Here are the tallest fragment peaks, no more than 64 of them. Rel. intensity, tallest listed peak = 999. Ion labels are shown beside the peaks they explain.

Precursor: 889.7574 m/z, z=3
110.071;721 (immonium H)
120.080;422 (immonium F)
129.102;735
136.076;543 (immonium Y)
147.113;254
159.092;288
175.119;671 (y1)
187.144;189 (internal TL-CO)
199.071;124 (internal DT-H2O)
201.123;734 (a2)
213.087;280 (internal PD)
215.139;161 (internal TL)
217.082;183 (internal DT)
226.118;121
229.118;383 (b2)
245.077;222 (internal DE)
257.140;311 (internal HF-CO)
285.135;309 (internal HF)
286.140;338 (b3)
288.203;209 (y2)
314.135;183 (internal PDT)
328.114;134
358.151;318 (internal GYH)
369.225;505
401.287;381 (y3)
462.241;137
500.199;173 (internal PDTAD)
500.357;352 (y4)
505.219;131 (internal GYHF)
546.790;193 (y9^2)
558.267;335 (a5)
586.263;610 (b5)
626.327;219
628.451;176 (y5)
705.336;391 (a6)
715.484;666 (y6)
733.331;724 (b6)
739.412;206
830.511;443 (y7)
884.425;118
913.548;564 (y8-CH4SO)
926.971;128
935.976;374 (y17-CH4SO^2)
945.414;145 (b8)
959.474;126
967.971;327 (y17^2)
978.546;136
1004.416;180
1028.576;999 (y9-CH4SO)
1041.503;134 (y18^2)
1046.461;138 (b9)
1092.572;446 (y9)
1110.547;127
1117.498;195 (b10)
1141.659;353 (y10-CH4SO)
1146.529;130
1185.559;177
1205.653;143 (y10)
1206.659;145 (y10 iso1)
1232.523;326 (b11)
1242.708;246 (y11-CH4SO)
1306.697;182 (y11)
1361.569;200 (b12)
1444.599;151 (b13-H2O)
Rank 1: DIGYHFPDTADETLDM(ox)DSKVILR (prob. 0.99)
Modifications: oxidation on M16; Elemental formula: C116H179N29O41S; Precursor error: -1.1 ppm; Intensity explained: 81%; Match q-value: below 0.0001; Species: Prevotella intermedia; Neutral mass: 2666.250 Da; Order taken from the database: D1-I2, Y4-H5, P7-D8, D15-M16

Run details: The origin of the sample is Prevotella intermedia ATCC 25611 = DSM 20706. Sample details: strain: ATCC 25611; medium: brain-heart infusion and tryptic soy broth with hemin, vitamin K and cysteine; time: 24 h growth. Proteolytic enzyme: trypsin. Spectrometer: Orbitrap Fusion Lumos.